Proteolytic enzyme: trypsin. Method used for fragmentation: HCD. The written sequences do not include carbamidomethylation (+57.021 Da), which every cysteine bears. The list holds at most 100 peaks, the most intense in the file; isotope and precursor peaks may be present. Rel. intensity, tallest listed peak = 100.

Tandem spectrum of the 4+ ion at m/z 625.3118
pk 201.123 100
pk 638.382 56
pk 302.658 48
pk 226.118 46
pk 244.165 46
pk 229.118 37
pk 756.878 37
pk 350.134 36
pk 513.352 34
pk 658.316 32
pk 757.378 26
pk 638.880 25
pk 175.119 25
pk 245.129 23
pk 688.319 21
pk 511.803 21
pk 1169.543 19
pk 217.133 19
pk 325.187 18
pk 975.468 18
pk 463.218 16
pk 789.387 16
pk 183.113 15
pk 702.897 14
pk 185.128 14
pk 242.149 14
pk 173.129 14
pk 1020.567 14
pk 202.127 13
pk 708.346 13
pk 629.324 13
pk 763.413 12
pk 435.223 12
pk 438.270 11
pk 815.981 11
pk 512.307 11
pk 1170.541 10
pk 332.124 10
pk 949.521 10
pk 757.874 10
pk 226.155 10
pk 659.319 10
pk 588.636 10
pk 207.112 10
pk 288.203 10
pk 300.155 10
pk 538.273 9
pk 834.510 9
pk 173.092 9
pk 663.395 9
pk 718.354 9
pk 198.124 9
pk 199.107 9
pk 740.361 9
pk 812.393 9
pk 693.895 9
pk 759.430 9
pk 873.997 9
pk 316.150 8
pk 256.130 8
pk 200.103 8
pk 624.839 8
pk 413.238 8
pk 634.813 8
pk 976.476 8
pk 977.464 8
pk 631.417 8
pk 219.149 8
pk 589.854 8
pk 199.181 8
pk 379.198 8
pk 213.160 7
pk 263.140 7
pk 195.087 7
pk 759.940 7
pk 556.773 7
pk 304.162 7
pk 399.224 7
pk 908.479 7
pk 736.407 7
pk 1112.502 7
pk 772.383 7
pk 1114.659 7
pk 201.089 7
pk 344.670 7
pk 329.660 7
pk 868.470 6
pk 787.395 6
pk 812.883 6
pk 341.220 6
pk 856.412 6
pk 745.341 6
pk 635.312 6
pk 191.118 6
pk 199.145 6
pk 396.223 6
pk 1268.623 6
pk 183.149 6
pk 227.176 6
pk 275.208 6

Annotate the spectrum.
244.165 → y2 +PK
302.658 → y5²⁺ +VCT
718.354 → y6 +N
789.387 → y7 +A
975.468 → y8 +W
556.773 → y9²⁺ +H
1169.543 → y10 +G
1268.623 → y11 +V
634.813 → y11²⁺
708.346 → y12²⁺ +F
756.878 → y13²⁺ +P
856.412 → y15²⁺ +AQ
350.134 → b3 +FSD
463.218 → b4 +L
688.319 → b6 +PQ
787.395 → b7 +V
226.155 → y2-H2O
812.393 → y14-NH3²⁺
332.124 → b3-H2O
207.112 → a2
435.223 → a4
304.162 → internal FVG
316.150 → internal SDL
325.187 → internal PQV
396.223 → internal PQVA
438.270 → internal LPQV
538.273 → internal PFVGH
635.312 → y11²⁺ isotope
757.378 → y13²⁺ isotope
757.874 → y13²⁺ 2nd isotope
976.476 → y8 isotope
1170.541 → y10 isotope

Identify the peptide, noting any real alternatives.
FSDLPQVAQPFVGHWANVCTPK (high)

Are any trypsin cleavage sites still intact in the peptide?
No, none.

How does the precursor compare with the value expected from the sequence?
The m/z should be 625.3126 in theory, so the error is -1.3 ppm.